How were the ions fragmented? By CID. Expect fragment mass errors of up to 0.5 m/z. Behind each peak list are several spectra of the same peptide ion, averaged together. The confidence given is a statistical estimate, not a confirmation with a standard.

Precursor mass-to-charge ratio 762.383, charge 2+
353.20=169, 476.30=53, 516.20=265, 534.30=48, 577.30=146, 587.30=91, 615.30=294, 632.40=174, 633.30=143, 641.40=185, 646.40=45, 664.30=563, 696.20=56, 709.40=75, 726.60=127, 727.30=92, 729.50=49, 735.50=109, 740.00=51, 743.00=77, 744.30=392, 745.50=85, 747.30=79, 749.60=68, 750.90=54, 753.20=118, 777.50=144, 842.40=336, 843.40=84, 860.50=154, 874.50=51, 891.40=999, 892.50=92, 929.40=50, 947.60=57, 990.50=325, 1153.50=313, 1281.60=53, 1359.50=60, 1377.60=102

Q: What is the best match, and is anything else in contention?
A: EIQYVNLSTDDVK (confidence 99%)

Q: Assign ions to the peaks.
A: 353.20 b3-H2O; 476.30 y4; 516.20 b4-H2O; 534.30 b4; 577.30 y5; 615.30 b5-H2O; 632.40 y11-H2O(2+); 633.30 b5; 641.40 y11(2+); 646.40 y6-H2O; 664.30 y6; 747.30 b6; 753.20 parent-H2O(2+); 777.50 y7; 842.40 b7-H2O; 860.50 b7; 874.50 y8-NH3; 891.40 y8; 892.50 y8 M+1; 929.40 b8-H2O; 947.60 b8; 990.50 y9; 1153.50 y10; 1281.60 y11; 1359.50 b12-H2O; 1377.60 b12